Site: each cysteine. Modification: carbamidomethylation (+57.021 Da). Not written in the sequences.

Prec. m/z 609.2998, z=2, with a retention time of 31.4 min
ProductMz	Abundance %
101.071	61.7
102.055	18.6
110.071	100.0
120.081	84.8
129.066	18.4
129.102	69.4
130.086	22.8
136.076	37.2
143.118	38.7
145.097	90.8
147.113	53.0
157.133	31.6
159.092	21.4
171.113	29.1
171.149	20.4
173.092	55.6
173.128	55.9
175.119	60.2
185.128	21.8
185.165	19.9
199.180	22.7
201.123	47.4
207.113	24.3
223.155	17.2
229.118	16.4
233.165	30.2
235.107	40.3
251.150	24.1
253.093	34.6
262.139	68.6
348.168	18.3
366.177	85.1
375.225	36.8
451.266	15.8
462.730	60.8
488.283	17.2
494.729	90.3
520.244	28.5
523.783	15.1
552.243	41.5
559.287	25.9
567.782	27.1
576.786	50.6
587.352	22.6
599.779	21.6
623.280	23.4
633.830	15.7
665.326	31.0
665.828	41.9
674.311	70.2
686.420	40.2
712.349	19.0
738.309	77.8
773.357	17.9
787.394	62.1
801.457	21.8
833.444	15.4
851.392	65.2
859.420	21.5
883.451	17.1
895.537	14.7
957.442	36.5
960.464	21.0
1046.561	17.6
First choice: AGQTFTFTTDK as its M+1 isotope
Conf.: high, 85%
Other contenders: something unlisted [very low, 15%]
Mods: none; Chemical formula: C54H81N13O19; Theoretical neutral mass: 1215.5772 Da; Matched intensity: 19%; Precursor neutral mass: 1216.585 Da (M+1 peak); Order not fixed by the main ion series: A1-G2, T6-T9
Ion assignments: 147.113 [y1], 262.139 [y2], 712.349 [y6], 859.420 [y7], 960.464 [y8], 129.066 [b2], 129.102 [y1-H2O], 130.086 [y1-NH3], 348.168 [y6-NH3^2+], 101.071 [a2], 120.081 [imm F]

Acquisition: The peptides come from proteins digested with trypsin. Fragmentation by HCD; spectra measured on Orbitrap Exploris 480.